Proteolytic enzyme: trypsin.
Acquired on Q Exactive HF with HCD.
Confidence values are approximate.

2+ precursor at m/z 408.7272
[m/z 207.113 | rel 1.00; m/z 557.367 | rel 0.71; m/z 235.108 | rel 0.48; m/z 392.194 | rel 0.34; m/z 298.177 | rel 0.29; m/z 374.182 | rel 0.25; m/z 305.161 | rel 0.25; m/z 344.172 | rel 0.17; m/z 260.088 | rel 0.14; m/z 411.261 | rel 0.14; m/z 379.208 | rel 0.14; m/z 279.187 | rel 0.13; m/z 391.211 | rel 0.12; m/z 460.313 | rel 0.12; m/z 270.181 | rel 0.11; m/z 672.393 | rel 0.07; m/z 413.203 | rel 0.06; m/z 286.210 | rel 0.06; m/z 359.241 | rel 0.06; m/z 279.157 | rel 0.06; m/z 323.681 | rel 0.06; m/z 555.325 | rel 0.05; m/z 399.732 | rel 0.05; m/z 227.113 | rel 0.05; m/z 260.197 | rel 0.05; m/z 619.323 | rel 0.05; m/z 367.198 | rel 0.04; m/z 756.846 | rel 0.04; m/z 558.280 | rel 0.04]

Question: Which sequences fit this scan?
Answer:
1. SGDPK(+72.02)LK, 0.90

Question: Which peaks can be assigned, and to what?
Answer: 260.088 is b3; 260.197 is y2; 279.187 is y4(2+); 411.261 is internal-PK(+72.02)L; 413.203 is internal-DPK(+72.02); 460.313 is y3; 557.367 is y4; 672.393 is y5